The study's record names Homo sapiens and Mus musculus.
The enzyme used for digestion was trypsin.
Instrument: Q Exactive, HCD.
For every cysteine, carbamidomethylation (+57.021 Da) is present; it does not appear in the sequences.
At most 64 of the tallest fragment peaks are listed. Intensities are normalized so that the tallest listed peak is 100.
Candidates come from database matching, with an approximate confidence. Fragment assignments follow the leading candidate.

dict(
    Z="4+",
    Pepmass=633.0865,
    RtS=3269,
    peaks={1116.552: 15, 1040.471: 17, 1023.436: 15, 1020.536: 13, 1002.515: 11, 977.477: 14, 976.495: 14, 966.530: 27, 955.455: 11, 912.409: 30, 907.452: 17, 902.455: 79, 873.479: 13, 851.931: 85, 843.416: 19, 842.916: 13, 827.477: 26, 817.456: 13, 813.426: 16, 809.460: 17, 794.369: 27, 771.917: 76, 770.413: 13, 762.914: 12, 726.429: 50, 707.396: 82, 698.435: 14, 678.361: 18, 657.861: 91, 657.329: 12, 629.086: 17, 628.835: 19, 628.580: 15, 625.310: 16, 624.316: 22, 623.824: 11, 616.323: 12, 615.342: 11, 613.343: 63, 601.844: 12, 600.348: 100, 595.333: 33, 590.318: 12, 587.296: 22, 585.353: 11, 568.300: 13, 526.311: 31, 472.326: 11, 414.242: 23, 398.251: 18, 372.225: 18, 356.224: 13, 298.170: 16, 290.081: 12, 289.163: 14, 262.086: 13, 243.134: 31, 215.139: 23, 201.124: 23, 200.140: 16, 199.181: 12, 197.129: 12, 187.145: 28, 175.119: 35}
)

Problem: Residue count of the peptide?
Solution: Its length is 22 residues.

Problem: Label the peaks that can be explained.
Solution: [(175.119, "y1"), (472.326, "y4"), (873.479, "y8"), (600.348, "y11²⁺"), (657.861, "y12²⁺"), (707.396, "y13²⁺"), (771.917, "y14²⁺"), (851.931, "y15²⁺"), (902.455, "y16²⁺"), (1002.515, "y18²⁺"), (398.251, "b3"), (526.311, "b4"), (613.343, "b5"), (726.429, "b6"), (827.477, "b7"), (414.242, "b7²⁺"), (1116.552, "b9"), (762.914, "y14-H2O²⁺"), (843.416, "y15-NH3²⁺"), (595.333, "b5-H2O"), (298.170, "b5-H2O²⁺"), (809.460, "b7-H2O"), (698.435, "a6"), (628.580, "p-H2O⁴⁺"), (628.835, "p-NH3⁴⁺"), (187.145, "internal LT-CO"), (197.129, "internal LT-H2O"), (201.124, "internal SL"), (215.139, "internal LT"), (262.086, "internal TC"), (290.081, "internal CE"), (629.086, "p-NH3⁴⁺ iso1")]

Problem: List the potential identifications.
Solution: RQIQSLTCEVDGLRGTNEALLR
Estimated probability: 0.99

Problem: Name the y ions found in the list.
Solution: y1, y4, y8, y11, y12, y13, y14, y15, y16 and y18.